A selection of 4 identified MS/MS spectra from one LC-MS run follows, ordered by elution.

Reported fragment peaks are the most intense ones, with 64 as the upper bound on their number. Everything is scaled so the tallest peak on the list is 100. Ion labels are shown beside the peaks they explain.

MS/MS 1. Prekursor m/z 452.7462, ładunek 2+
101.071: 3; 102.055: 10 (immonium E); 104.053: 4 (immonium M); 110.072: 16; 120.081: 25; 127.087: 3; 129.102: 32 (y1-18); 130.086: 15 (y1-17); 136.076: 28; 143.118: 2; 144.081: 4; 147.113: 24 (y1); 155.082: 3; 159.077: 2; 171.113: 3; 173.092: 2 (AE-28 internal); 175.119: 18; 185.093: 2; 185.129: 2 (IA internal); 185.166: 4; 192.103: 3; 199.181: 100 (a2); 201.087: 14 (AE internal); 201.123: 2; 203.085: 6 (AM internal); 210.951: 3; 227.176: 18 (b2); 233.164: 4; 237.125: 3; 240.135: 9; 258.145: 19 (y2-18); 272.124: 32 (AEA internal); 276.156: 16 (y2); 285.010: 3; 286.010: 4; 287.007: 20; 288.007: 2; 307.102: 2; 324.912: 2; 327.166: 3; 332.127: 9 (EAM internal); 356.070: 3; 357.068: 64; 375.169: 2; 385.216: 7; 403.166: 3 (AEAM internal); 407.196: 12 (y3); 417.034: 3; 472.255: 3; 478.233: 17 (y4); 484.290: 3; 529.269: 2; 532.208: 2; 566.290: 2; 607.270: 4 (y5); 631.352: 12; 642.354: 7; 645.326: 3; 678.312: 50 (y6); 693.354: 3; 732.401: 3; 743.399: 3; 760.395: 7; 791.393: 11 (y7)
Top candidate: LIAEAMEK
Chance of being right: 99%

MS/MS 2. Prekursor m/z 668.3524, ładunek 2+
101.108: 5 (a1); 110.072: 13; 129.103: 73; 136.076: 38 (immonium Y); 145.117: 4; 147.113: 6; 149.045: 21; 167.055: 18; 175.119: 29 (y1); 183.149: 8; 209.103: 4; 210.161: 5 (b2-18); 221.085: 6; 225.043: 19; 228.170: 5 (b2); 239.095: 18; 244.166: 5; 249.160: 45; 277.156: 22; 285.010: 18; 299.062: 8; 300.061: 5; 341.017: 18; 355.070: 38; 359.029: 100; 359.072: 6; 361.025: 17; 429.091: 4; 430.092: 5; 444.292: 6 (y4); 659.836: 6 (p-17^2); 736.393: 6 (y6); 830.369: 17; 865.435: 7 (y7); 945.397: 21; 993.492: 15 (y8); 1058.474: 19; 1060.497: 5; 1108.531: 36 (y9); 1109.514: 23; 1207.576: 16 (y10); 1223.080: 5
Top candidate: KVDQEYEGIVR
Chance of being right: 99%

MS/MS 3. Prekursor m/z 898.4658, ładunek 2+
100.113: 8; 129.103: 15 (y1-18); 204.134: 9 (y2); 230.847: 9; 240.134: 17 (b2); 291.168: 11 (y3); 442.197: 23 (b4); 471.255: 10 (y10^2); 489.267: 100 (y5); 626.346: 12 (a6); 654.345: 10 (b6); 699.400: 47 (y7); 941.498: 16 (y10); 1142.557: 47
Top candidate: (-17.03)-QKSDIVSNGGQPLPTSGK
Chance of being right: 90%

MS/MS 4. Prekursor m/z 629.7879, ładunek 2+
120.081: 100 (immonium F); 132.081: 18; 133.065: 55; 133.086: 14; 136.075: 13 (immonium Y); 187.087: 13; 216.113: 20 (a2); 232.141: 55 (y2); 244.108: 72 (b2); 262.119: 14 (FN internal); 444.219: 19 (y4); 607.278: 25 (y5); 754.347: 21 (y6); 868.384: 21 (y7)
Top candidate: GWFNFYPDGR
Chance of being right: 99%

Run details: The peptides result from digestion with trypsin. Instrument and fragmentation method: Q Exactive, HCD.